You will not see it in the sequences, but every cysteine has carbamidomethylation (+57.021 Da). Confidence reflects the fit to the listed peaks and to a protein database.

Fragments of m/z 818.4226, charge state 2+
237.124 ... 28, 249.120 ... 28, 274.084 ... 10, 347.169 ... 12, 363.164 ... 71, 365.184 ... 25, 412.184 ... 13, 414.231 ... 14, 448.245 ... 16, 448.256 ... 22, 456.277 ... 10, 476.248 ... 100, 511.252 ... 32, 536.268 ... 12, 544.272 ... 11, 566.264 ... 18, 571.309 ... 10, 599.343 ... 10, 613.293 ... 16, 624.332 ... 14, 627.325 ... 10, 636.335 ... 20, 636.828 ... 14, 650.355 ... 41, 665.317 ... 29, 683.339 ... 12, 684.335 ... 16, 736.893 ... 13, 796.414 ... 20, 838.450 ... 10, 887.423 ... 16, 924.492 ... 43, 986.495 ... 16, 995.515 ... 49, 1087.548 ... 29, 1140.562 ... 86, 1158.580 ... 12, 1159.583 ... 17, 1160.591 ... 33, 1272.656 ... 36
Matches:
  TFNIPAGDAVTALQAF, confident
PTMs: none
Calculated monoisotopic mass: 1634.8304 Da
Mass error: +0.1 ppm
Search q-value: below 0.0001
Neutral mass: 1634.831 Da
Cleavage: one end was not made by the enzyme
Interpreted peaks: 237.124 [y2], 249.120 [b2], 347.169 [y3-H2O], 363.164 [b3], 365.184 [y3], 412.184 [int PAGDA], 448.256 [a4], 476.248 [b4], 511.252 [int PAGDAV], 627.325 [b6-NH3], 650.355 [y6], 683.339 [b7-H2O], 684.335 [b7-NH3], 887.423 [b9], 986.495 [b10], 1087.548 [b11], 1140.562 [b12-H2O], 1158.580 [b12], 1159.583 [b12 13C], 1160.591 [y12]

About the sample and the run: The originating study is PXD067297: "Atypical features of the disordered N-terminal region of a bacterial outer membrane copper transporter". The sample comes from Caulobacter vibrioides NA1000. The sample: strain: NA1000; medium: PYE. The peptides result from digestion with trypsin. Run on timsTOF Pro.